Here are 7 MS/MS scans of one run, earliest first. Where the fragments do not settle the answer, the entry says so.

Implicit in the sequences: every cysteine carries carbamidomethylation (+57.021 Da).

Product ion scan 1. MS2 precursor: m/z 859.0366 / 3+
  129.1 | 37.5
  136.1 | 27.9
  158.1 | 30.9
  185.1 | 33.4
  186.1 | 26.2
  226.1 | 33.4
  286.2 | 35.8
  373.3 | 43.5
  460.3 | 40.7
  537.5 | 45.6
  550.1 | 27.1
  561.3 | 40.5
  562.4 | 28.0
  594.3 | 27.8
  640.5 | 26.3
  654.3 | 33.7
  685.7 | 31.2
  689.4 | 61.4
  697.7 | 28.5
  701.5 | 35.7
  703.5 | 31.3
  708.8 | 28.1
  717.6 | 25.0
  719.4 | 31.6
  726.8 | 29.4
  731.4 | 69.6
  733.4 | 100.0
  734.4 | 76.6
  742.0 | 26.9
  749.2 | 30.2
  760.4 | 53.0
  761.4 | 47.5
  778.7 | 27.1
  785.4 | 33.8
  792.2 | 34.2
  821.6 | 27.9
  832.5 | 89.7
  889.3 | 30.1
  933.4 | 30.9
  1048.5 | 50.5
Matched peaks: {"373.3": "y3+ +PTR", "460.3": "y4+ +S", "561.3": "y5+ +T", "731.4": "y7+ +GL", "832.5": "y8+ +T", "933.4": "y9+ +T", "1048.5": "y10+ +D", "654.3": "b5+", "821.6": "b14++"}
ID: KNES[Phospho]N[Deamidated]DAEVSENEDTTGLTSPTR
Estimated confidence: 45%
Next best: KN[Deamidated]ES[Phospho]NDAEVSENEDTTGLTSPTR (prob. 25%); KNES[Phospho]NDAEVSEN[Deamidated]EDTTGLTSPTR (prob. 15%)

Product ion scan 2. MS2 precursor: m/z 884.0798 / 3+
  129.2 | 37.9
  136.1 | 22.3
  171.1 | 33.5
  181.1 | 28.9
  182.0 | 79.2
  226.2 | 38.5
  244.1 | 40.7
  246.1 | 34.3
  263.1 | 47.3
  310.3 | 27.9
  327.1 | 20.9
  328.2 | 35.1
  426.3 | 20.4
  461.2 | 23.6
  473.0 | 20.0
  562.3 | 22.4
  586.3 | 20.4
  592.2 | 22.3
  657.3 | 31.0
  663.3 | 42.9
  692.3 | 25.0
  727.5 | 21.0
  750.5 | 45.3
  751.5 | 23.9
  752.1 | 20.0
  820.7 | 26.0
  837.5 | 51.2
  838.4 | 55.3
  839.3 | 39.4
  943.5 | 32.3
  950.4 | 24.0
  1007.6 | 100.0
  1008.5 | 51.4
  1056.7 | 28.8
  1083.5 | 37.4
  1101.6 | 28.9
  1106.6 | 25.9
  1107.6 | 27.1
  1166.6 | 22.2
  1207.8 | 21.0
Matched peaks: {"246.1": "y2+ +VK", "562.3": "y5+ +TNT", "663.3": "y6+ +T", "750.5": "y7+ +S", "837.5": "y8+ +S", "1007.6": "y10+ +GL", "1106.6": "y11+ +V", "1207.8": "y12+ +T", "263.1": "b2+ +DM[Oxidation]", "657.3": "b11++", "129.2": "y1-H2O+", "1101.6": "b10-H3PO4+", "461.2": "y4+ or b4+", "950.4": "y9+ or b17++", "751.5": "y7+ 13C", "1008.5": "y10+ 13C"}
ID: DM[Oxidation]PTES[Phospho]NKSINETVGLSSTTNTVK selected as M+1
Estimated confidence: 40%
Next best: DM[Oxidation]PTESNKS[Phospho]INETVGLSSTTNTVK selected as M+1 (prob. 35%); DM[Oxidation]PT[Phospho]ESNKSINETVGLSSTTNTVK selected as M+1 (prob. 25%)
The peaks do not settle the modification site.

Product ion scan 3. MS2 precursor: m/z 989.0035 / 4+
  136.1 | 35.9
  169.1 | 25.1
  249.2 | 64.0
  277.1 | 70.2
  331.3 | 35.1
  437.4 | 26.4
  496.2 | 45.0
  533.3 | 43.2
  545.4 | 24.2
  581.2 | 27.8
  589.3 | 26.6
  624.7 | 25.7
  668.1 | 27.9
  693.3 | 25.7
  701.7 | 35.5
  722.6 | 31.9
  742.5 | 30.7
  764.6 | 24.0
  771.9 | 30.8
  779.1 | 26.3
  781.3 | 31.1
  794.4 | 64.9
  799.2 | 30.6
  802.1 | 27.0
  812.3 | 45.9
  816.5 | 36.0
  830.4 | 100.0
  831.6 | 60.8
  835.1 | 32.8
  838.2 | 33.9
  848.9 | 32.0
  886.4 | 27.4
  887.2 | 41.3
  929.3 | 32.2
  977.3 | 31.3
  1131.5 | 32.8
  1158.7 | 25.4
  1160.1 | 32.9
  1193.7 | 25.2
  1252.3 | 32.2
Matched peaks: {"533.3": "y5+", "830.4": "y8+ +PVT", "799.2": "y15++", "1158.7": "y21++", "277.1": "b2+ +YL", "1193.7": "b23-H3PO4++", "249.2": "a2+", "136.1": "imm Y", "831.6": "y8+ 13C"}
ID: YLAQPSGNTSSSALMQGQKT[Phospho]PQKPSQNLVPVTPSTTK selected as M+1
Estimated confidence: 50%
Next best: YLAQPSGNTSSSALMQGQKTPQKPS[Phospho]QNLVPVTPSTTK selected as M+1 (prob. 15%)
The peaks do not settle the modification site.

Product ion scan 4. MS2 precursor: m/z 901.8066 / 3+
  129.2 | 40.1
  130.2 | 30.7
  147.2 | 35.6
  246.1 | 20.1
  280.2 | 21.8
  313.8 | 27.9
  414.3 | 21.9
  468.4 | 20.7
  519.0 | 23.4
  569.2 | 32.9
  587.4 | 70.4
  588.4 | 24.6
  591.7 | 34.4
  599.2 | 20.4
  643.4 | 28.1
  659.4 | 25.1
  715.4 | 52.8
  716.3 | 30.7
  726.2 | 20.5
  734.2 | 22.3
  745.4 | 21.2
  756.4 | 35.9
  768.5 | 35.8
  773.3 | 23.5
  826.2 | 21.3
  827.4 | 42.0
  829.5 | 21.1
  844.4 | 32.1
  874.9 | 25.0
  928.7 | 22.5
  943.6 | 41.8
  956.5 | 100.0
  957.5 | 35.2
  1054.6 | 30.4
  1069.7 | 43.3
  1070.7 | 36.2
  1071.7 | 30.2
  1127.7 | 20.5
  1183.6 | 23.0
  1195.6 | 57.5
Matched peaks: {"147.2": "y1+ +K", "246.1": "y2+ +V", "587.4": "y5+ +PDE", "715.4": "y6+ +K", "844.4": "y7+ +E", "943.6": "y8+ +V", "643.4": "b6+", "756.4": "b7+ +I", "827.4": "b8+ +A", "414.3": "b8++", "956.5": "b9+ +E", "1069.7": "b10+ +I", "768.5": "y14-H3PO4++", "1195.6": "b12-H3PO4+", "928.7": "a9+", "129.2": "a1+ or y1-H2O+", "588.4": "y5+ 13C", "716.3": "y6+ 13C", "957.5": "b9+ 13C", "1070.7": "b10+ 13C"}
ID: RISNATIAEIGS[Phospho]PLQQVEKPDEVK selected as M+1
Estimated confidence: 99%
Cleavages seen: 11 of 23

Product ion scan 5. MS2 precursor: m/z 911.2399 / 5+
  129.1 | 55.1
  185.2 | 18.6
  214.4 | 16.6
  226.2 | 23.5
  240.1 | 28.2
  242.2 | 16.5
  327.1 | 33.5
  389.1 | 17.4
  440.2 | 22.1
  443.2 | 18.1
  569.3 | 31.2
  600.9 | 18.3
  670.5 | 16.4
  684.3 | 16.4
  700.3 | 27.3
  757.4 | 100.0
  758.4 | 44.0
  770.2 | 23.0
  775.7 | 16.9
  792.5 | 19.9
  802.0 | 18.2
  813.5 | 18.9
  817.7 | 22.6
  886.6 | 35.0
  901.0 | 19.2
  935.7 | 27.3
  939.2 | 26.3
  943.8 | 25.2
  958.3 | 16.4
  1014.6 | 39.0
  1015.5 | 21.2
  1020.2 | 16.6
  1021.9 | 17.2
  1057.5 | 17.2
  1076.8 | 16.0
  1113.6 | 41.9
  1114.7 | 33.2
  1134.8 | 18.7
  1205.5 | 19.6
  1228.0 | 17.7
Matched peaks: {"757.4": "y7+", "1014.6": "y9+ +EK", "1113.6": "y10+ +V", "327.1": "b3+ +TPQ", "440.2": "b4+ +L", "700.3": "b6+ +FI", "569.3": "b5-H2O+", "443.2": "y4-NH3+ or y8++", "758.4": "y7+ 13C", "1015.5": "y9+ 13C", "1114.7": "y10+ 13C"}
ID: TPQLFIPESKEIEEDNS[Phospho]DNDKGVDENETAIVEKPSLVGER selected as M+1
Estimated confidence: 35%
Next best: TPQLFIPES[Phospho]KEIEEDNSDNDKGVDENETAIVEKPSLVGER selected as M+1 (prob. 30%); TPQLFIPESKEIEEDNSDNDKGVDENET[Phospho]AIVEKPSLVGER selected as M+1 (prob. 15%); TPQLFIPESKEIEEDNS[Phospho]DNDKGVDEN[Deamidated]ETAIVEKPSLVGER (prob. 5%)

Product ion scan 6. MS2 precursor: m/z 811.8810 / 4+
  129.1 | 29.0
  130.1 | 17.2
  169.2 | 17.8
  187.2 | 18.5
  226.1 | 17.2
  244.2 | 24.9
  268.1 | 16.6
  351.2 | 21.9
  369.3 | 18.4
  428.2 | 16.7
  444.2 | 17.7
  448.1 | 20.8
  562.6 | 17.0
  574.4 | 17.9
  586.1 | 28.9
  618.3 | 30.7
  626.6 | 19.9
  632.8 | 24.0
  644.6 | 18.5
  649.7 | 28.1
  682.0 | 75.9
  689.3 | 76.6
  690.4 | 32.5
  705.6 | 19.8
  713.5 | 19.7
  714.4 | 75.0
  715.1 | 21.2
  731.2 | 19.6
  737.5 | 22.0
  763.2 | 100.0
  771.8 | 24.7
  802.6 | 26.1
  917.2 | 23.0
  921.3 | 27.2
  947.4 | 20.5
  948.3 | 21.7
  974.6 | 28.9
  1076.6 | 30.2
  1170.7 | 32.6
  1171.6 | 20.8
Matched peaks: {"618.3": "y5+", "802.6": "y7+ +IA", "974.6": "y9+ +AT", "1170.7": "y11+ +PV", "586.1": "y11++", "574.4": "b6+", "947.4": "b9+ +DEE", "1076.6": "b10+ +E", "129.1": "y1-H2O+", "169.2": "b2-NH3+", "689.3": "b7+ or y6+", "1171.6": "y11+ 13C"}
ID: KGSGEDDEEETETT[Phospho]PTSTVPVATIAQETLK selected as M+1
Estimated confidence: 40%
Next best: KGSGEDDEEETETTPTS[Phospho]TVPVATIAQETLK selected as M+1 (prob. 15%); KGSGEDDEEET[Phospho]ETTPTSTVPVATIAQETLK selected as M+1 (prob. 10%); KGSGEDDEEETET[Phospho]TPTSTVPVATIAQETLK selected as M+1 (prob. 10%)
The peaks do not settle the modification site.

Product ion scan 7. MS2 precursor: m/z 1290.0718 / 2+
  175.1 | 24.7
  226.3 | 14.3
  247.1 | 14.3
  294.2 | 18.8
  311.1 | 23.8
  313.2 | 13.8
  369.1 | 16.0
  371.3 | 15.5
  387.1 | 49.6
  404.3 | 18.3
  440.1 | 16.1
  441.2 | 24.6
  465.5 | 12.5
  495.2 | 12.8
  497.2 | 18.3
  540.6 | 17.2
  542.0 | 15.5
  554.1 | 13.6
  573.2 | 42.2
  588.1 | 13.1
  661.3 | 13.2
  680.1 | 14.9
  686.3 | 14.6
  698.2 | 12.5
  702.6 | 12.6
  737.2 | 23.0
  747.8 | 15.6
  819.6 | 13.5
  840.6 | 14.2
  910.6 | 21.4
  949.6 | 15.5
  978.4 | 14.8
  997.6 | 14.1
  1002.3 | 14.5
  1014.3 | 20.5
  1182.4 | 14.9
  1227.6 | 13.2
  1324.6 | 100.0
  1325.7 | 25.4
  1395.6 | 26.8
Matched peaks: {"175.1": "y1+ +R", "404.3": "y3+ +ND", "1227.6": "y11+", "1324.6": "y12+ +P", "1395.6": "y13+ +A", "698.2": "y13++", "661.3": "y6-H2O+", "387.1": "b4-H3PO4+", "573.2": "b6-H3PO4+", "686.3": "b7-H3PO4+", "1325.7": "y12+ 13C"}
ID: S[Phospho]VSMADLSVAAAAPNGEFTSTSNDR selected as M+1
Estimated confidence: 60%
Next best: SVS[Phospho]MADLSVAAAAPNGEFTSTSNDR selected as M+1 (prob. 25%)
The peaks do not settle the modification site.

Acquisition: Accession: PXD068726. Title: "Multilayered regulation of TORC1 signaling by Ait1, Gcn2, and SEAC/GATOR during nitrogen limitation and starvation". The material is from Saccharomyces cerevisiae. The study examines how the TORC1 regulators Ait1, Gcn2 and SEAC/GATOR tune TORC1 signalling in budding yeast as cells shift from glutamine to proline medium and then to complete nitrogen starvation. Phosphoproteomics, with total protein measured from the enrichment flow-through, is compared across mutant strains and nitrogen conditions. Proteins were proteolysed with trypsin. Mass spectrometer: Orbitrap Fusion Lumos. Low-resolution MS/MS; allow 0.5 m/z on fragment masses.